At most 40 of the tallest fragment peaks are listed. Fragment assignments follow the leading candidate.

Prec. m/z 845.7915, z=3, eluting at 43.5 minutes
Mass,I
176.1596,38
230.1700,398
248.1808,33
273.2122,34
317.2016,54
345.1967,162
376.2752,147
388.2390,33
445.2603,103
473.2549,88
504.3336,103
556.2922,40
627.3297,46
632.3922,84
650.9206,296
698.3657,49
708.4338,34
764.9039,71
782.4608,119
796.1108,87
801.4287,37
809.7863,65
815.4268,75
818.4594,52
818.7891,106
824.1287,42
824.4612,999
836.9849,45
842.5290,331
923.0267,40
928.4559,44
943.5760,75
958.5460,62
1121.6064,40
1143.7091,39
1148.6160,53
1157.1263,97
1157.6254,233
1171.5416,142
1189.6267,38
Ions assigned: y1 (376.28), y2 (504.33), y3 (632.39), y5 (842.53), y6 (943.58), y7++ (650.92), y8++ (708.43), y10++ (836.98), y12++ (923.03), y13++ (958.55), b1 (345.20), b2 (473.25), b3-CH4SO (556.29), b4-CH4SO (627.33), b5-CH4SO (698.37), b7-CH4SO (928.46), b9-CH4SO (1171.54), a1 (317.20), a2 (445.26), p-CH4SO+++ (824.46), tag ion (230.17)
Peptide matches:
  (tmt)-DQM(ox)AATEQDK(tmt)TPLQQK(tmt) (99%)
Elemental formula: C99[13C]12H186N25[15N]3O36S; Precursor mass error: -3.6 ppm; Explained intensity: 72%; Order not fixed by the main ion series: A5-T6, E7-Q8, P12-L13

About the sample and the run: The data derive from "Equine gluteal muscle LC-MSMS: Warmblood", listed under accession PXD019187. Sample: Equus caballus. Experimental condition: strain: Warmblood; material: gluteus medius muscle; mixed groups: myofibrillar myopathy and control horses in one TMT10 set; extract: RIPA buffer protein extract, tryptic peptides. The protease used was trypsin. Note that the instrument was Q Exactive HF.